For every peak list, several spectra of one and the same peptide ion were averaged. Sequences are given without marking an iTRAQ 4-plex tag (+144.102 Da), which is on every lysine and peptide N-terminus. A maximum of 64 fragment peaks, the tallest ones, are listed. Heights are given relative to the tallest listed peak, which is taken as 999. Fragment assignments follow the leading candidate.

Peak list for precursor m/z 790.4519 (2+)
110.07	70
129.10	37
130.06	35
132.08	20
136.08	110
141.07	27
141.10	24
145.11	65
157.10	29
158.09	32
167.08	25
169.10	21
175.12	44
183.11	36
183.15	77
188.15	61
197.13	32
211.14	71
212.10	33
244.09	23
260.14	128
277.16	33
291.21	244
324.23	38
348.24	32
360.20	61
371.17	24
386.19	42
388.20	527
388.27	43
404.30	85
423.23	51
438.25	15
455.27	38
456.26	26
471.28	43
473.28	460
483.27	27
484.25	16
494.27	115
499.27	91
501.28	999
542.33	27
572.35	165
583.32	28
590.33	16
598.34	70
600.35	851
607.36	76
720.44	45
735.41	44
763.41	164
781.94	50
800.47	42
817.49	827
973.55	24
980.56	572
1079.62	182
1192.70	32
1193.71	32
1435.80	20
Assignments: Y immonium = 136.08, whole tag = 145.11, y1-NH3 = 158.09, y1 = 175.12, internal-PL-CO = 183.15, internal-PL = 211.14, b1 = 260.14, internal-PLL = 324.23, a2 = 360.20, b2-NH3 = 371.17, b2 = 388.20, y3 = 423.23, a3 = 473.28, b3-H2O = 483.27, b3-NH3 = 484.25, y4 = 494.27, b3 = 501.28, internal-PLLAF = 542.33, a4 = 572.35, b4-NH3 = 583.32, y5-NH3 = 590.33, b4 = 600.35, y5 = 607.36, y6 = 720.44, a5 = 735.41, b5 = 763.41, parent-NH3++ = 781.94, y7-NH3 = 800.47, y7 = 817.49, b7 = 973.55, y8 = 980.56, y9 = 1079.62, y10 = 1192.70, y10 iso1 = 1193.71
What it could be:
- DQLVYPLLAFTR 0.99
PTMs: only the fixed ones | Molecular formula: C72[13C]3H118N17[15N]O19 | Residues whose order the peaks leave open: F10-T11

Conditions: Sample from Plasmodium falciparum. Spectra were acquired by HCD fragmentation.